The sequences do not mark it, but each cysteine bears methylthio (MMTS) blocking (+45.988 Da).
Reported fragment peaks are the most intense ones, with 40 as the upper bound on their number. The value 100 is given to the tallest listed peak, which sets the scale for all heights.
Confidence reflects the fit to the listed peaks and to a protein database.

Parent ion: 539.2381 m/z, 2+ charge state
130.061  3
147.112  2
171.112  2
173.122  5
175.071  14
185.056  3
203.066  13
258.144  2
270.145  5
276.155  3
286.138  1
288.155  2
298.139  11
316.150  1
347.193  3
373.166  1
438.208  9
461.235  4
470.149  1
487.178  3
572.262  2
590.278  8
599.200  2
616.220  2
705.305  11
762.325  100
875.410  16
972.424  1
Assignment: DSIGDENAEK (firm, 99%)
PTMs: none | Formula: C42H68N12O21 | Theoretical neutral mass: 1076.4622 Da | Precursor error: -0.5 ppm | Explained intensity: 90% | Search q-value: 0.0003 | From protein: F-BAR domain-containing protein (HPBE_LOCUS9834, A0A3P7ZEG5) | Protein's organism: Heligmosomoides polygyrus | Observed mass: 1076.462 Da
Peaks accounted for: {"147.11": "y1", "276.16": "y2", "347.19": "y3", "461.24": "y4", "590.28": "y5", "705.31": "y6", "762.33": "y7", "875.41": "y8", "438.21": "y8++", "203.07": "b2", "316.15": "b3", "258.14": "y2-H2O", "572.26": "y5-H2O", "185.06": "b2-H2O", "298.14": "b3-H2O", "175.07": "a2", "288.16": "a3", "171.11": "IG internal", "286.14": "IGD internal"}

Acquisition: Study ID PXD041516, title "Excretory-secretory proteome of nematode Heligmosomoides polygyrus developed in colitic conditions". Sample organism: Heligmosomoides polygyrus bakeri. Sample conditions: material: excretory-secretory products; time: L4 stage (6 days post infection). The proteins underwent trypsin digestion. Spectra were acquired on LTQ Orbitrap Elite.